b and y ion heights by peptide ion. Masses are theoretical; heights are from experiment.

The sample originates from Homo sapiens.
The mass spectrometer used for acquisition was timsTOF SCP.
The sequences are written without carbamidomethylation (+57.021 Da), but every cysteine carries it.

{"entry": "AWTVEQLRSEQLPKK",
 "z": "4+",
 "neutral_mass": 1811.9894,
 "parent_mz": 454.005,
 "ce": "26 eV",
 "mass": [258.124, 275.208, 359.171, 372.261, 485.345, 493.293, 536.283, 549.835, 600.804, 613.864, 678.386, 727.920, 778.444, 829.478, 984.526, 985.579, 1071.558, 1098.663],
 "rel_int": [18, 29, 10, 35, 13, 16, 16, 18, 21, 56, 100, 42, 17, 12, 13, 11, 11, 11],
 "assignment": ["b2", "y2", "b3", "y3", "y4", "y8++", "b9++", "y9++", "b10++", "y10++", "y11++", "y12++", "y13++", "y7", "b8", "y8", "b9", "y9"]}

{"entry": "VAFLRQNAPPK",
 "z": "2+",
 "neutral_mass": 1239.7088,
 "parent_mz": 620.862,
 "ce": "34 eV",
 "mass": [318.181, 341.218, 412.255, 587.366, 654.357, 810.458, 829.468, 900.505, 997.558],
 "rel_int": [50, 100, 59, 9, 18, 17, 39, 41, 50],
 "assignment": ["b3", "y3", "y4", "b5", "y6", "y7", "b7", "b8", "b9"]}

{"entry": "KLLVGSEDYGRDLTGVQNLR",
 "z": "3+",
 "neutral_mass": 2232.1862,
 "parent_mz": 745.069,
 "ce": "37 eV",
 "mass": [355.270, 454.339, 598.392, 686.394, 696.373, 842.462, 861.924, 890.435, 939.969, 996.511, 1053.053, 1218.648],
 "rel_int": [54, 88, 62, 45, 75, 24, 69, 73, 80, 26, 100, 16],
 "assignment": ["b3", "b4", "b6", "y6", "y12++", "b8", "y15++", "y16++", "y17++", "y18++", "y19++", "b11"]}